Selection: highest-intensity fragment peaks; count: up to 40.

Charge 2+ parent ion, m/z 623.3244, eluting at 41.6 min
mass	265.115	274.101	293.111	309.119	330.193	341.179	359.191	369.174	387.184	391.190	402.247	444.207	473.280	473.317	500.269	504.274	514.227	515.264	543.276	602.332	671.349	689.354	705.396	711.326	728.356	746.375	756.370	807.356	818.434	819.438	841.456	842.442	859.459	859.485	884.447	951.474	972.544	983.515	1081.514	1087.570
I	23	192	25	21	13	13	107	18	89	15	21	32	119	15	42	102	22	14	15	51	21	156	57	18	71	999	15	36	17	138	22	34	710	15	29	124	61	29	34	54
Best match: SADIIGSEALNR, 99%
Formula: C51H88N16O20; Theoretical neutral mass: 1244.6361 Da; Matched intensity: 73%; Bonds covered: 7 of 11; Source protein: Hemoglobin, alpha embryonic 5 (LOC116044345, A0A8D0D5R6); Observed mass: 1244.634 Da; Residues whose order the peaks leave open: S1-A2, S7-E8, L10-R12
Explained peaks: 274.101 = b3 | 359.191 = a4 | 369.174 = b4-H2O | 387.184 = b4 | 402.247 = y3 | 473.280 = y4 | 500.269 = b5 | 671.349 = y6-H2O | 689.354 = y6 | 746.375 = y7 | 841.456 = y8-H2O | 859.459 = y8 | 972.544 = y9 | 1087.570 = y10

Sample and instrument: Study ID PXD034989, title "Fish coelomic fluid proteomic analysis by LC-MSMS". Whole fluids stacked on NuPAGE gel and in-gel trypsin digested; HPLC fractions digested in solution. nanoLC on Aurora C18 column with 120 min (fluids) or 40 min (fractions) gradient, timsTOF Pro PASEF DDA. Proteins were cut into peptides with trypsin. The peptides were measured on timsTOF Pro.